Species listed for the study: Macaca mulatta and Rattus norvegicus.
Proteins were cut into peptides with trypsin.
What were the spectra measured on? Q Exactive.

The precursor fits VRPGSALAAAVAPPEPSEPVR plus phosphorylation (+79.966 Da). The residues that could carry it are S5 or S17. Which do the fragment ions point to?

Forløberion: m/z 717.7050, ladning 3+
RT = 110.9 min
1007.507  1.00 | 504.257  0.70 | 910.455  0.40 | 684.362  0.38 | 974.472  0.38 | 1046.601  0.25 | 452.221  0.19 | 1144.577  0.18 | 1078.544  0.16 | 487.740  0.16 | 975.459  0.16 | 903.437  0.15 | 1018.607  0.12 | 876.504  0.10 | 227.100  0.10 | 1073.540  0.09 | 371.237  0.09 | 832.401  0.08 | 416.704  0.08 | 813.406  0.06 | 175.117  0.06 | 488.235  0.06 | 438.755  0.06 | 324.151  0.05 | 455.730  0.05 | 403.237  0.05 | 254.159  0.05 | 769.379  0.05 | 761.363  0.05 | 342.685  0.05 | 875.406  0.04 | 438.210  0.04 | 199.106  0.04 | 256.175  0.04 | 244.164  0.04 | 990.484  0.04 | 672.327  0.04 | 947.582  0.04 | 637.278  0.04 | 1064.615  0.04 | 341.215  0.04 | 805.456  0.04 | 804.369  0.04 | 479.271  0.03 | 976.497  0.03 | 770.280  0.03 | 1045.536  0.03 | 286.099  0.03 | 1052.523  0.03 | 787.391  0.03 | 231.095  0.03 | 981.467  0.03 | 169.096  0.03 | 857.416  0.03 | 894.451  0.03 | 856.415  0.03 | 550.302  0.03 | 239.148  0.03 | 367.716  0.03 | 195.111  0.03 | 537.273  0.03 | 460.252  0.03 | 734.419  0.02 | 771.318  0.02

Modified at S5: VRPGS[Phospho]ALAAAVAPPEPSEPVR. Checked against y9++ at 504.257, y8 at 910.455 and y9 at 1007.507: S5 fits, no fit for S17.

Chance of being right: 0.99
Ions assigned: y1 at 175.117 | y3 at 371.237 | y6 at 684.362 | y6++ at 342.685 | y7 at 813.406 | y8 at 910.455 | y8++ at 455.730 | y9 at 1007.507 | y9++ at 504.257 | y10 at 1078.544 | b2 at 256.175 | b7 at 761.363 | b8 at 832.401 | b8++ at 416.704 | b9 at 903.437 | b9++ at 452.221 | b10 at 974.472 | b10++ at 487.740 | b11 at 1073.540 | b11++ at 537.273 | b12 at 1144.577 | y9-NH3 at 990.484 | b2-NH3 at 239.148 | b5-H3PO4 at 479.271 | b6-H3PO4 at 550.302 | b8-H3PO4 at 734.419 | b8-H3PO4++ at 367.716 | b9-H3PO4 at 805.456 | b9-H3PO4++ at 403.237 | b10-H3PO4 at 876.504 | b10-H3PO4++ at 438.755 | b12-H3PO4 at 1046.601 | AP internal at 169.096 | PP internal at 195.111 | PE-CO internal at 199.106 | PE internal at 227.100 | RP internal at 254.159 | PPE internal at 324.151 | PPEPSE internal at 637.278